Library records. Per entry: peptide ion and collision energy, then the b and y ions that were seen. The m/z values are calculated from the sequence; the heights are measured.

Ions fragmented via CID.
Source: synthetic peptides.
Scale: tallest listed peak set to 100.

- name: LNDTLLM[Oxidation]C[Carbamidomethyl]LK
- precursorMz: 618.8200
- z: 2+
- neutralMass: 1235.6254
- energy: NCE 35
Ion m/z;I(rel);Ion
228.13;13;b2+
260.20;2;y2+
343.16;15;b3+
420.23;22;y3+
444.21;15;b4+
505.26;3;y8++
557.29;26;b5+
562.28;13;y9++
567.26;62;y4+
670.38;13;b6+
680.35;100;y5+
793.43;45;y6+
817.41;7;b7+
894.48;34;y7+
977.44;3;b8+
1009.51;59;y8+
1090.53;11;b9+
1123.55;7;y9+

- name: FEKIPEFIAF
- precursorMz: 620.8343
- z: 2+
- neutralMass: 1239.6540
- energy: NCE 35
Ion m/z;I(rel);Ion
237.12;22;y2+
277.12;7;b2+
350.21;3;y3+
405.21;10;b3+
446.23;4;b7++
482.78;5;y8++
497.28;3;y4+
502.78;29;b8++
518.30;42;b4+
538.29;100;b9++
547.30;3;y9++
723.37;41;y6+
744.39;5;b6+
836.46;7;y7+
891.46;15;b7+
964.55;15;y8+
1004.55;48;b8+
1075.58;12;b9+

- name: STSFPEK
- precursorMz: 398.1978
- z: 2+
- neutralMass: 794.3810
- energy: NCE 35
Ion m/z;I(rel);Ion
189.09;31;b2+
373.21;9;y3+
520.28;9;y4+
607.31;100;y5+
649.28;3;b6+

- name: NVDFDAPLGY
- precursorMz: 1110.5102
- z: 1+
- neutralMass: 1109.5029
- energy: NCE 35
Ion m/z;I(rel);Ion
352.19;1;y3+
449.24;100;y4+
476.21;2;b4+
520.28;25;y5+
591.24;3;b5+
635.30;5;y6+
662.28;54;b6+
759.33;6;b7+
782.37;11;y7+
872.41;32;b8+
897.40;10;y8+
929.44;45;b9+
996.47;2;y9+

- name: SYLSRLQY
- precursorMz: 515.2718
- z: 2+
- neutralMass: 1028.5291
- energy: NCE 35
Ion m/z;I(rel);Ion
182.08;27;y1+
251.10;55;b2+
310.14;10;y2+
364.19;24;b3+
390.22;20;y6++
423.22;40;y3+
424.73;49;b7++
451.22;7;b4+
471.76;4;y7++
579.32;10;y4+
607.32;14;b5+
666.36;59;y5+
720.40;21;b6+
779.44;100;y6+
848.46;73;b7+

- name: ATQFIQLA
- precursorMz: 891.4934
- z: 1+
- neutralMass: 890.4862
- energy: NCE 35
Ion m/z;I(rel);Ion
444.28;1;y4+
448.22;4;b4+
561.30;18;b5+
591.35;2;y5+
689.36;21;b6+
719.41;2;y6+
802.45;100;b7+

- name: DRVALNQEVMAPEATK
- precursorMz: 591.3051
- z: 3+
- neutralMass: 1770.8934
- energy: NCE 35
Ion m/z;I(rel);Ion
272.14;2;b2+
273.15;2;y5++
308.67;2;y6++
335.19;1;b6++
374.19;8;y7++
399.22;7;b7++
423.72;11;y8++
442.24;4;b4+
448.24;1;y4+
463.74;37;b8++
488.24;5;y9++
513.27;100;b9++
545.29;37;y5+
552.27;8;y10++
555.32;10;b5+
578.79;42;b10++
609.30;10;y11++
614.31;34;b11++
616.33;29;y6+
669.37;7;b6+
727.36;3;b13++
747.37;82;y7+
750.89;1;y14++
762.88;4;b14++
797.43;4;b7+
813.40;6;b15++
828.94;1;y15++
846.44;27;y8+
926.47;16;b8+
975.48;6;y9+
1025.54;8;b9+

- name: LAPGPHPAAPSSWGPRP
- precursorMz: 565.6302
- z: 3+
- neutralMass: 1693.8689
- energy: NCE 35
Ion m/z;I(rel);Ion
185.13;4;b2+
369.22;3;y3+
426.25;4;y4+
442.22;4;y8++
498.77;18;b11++
542.28;3;b12++
612.33;3;y5+
635.32;3;b13++
663.83;3;b14++
699.36;1;y6+
707.35;3;y14++
741.40;4;b8+
755.88;100;y15++
790.41;3;b16++
791.40;23;y16++
812.44;1;b9+

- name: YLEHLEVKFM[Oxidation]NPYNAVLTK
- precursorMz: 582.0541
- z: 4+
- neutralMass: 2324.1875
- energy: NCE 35
Ion m/z;I(rel);Ion
248.16;2;y2+
277.15;5;b2+
323.20;2;y6++
361.24;8;y3+
393.20;2;b6++
436.22;2;b10+++
442.73;2;b7++
453.26;32;y8++
460.31;11;y4+
474.24;15;b11+++
506.78;29;b8++
510.28;1;y9++
514.28;2;y13+++
531.35;16;y5+
543.26;3;b4+
557.29;2;y14+++
560.94;8;b13+++
594.99;2;y15+++
598.96;9;b14+++
622.63;20;b15+++
640.67;4;y16+++
645.39;92;y6+
653.83;5;b10++
655.66;2;b16+++
656.34;4;b5+
657.33;2;y11++
683.69;70;y17+++
693.35;3;b17+++
710.85;100;b11++
721.38;25;y12++
759.38;31;b12++
770.91;9;y13++
785.38;3;b6+
808.46;5;y7+
835.43;3;y14++
840.91;10;b13++
884.45;5;b7+
891.98;3;y15++
897.93;7;b14++
905.51;7;y8+
933.45;8;b15++
982.98;3;b16++

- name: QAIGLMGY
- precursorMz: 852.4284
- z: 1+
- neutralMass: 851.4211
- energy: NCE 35
Ion m/z;I(rel);Ion
313.19;4;b3+
370.14;38;y3+
483.23;33;y4+
540.25;31;y5+
614.33;67;b6+
653.33;100;y6+
671.35;31;b7+
724.37;2;y7+

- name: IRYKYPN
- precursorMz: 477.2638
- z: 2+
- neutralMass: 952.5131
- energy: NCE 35
Ion m/z;I(rel);Ion
230.11;89;y2+
261.14;7;y4++
270.19;9;b2+
342.67;2;y5++
362.71;10;b5++
393.18;36;y3+
411.24;51;b6++
420.72;39;y6++
433.26;22;b3+
561.35;54;b4+
684.34;10;y5+
724.41;100;b5+
821.47;2;b6+
840.44;1;y6+

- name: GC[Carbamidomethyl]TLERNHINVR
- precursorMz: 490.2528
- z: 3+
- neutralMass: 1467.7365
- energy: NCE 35
Ion m/z;I(rel);Ion
175.12;2;y1+
218.06;9;b2+
274.19;1;y2+
319.11;2;b3+
319.69;6;y5++
359.17;3;b6++
376.71;3;y6++
388.23;23;y3+
416.19;1;b7++
432.19;2;b4+
454.76;31;y7++
484.72;35;b8++
501.31;22;y4+
519.28;18;y8++
541.26;12;b9++
561.23;1;b5+
575.83;38;y9++
598.29;4;b10++
626.35;100;y10++
638.37;2;y5+
647.82;5;b11++
717.33;1;b6+
752.42;3;y6+
831.38;3;b7+
968.44;2;b8+